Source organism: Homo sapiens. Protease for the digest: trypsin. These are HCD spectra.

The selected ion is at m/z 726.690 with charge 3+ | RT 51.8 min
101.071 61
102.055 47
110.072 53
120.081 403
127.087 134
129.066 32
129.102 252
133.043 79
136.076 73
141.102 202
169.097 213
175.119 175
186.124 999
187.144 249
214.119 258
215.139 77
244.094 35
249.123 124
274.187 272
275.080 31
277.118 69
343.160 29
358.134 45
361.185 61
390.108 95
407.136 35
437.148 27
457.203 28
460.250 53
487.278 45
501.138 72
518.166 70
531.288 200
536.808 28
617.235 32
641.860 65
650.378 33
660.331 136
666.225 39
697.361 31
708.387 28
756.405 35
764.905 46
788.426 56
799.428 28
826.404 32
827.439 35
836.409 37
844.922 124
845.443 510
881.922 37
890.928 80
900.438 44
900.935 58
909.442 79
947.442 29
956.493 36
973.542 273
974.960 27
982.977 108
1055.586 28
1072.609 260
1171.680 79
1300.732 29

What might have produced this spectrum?
NVFEC(+57.02)NDQVVKGKEAGEVR, confident

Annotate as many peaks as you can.
imm. Q: 101.071
imm. E: 102.055
imm. F: 120.081
internal AG: 129.066
imm. C(cam): 133.043
y1: 175.119
a2: 186.124
b2: 214.119
internal DQ: 244.094
internal FE-CO: 249.123
y2: 274.187
internal C(+57.02)N: 275.080
internal FE: 277.118
internal DQV: 343.160
internal NDQ: 358.134
b3: 361.185
internal C(+57.02)ND: 390.108
internal FEC(+57.02): 437.148
internal NDQV: 457.203
y4: 460.250
y9^2: 487.278
internal C(+57.02)NDQ: 518.166
y5: 531.288
y10^2: 536.808
y12-NH3^2: 641.860
y12^2: 650.378
y6: 660.331
y14^2: 764.905
y7: 788.426
y8-H2O: 827.439
y15-NH3^2: 836.409
y15^2: 844.922
y8: 845.443
y16-H2O^2: 900.438
y16-NH3^2: 900.935
y16^2: 909.442
y9: 973.542
y17^2: 982.977
y10-NH3: 1055.586
y10: 1072.609
y11: 1171.680

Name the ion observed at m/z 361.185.
The peak at m/z 361.185 is assigned to b3, which represents the first 3 residues (NVF), charge 1+.

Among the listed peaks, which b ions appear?
b2 and b3.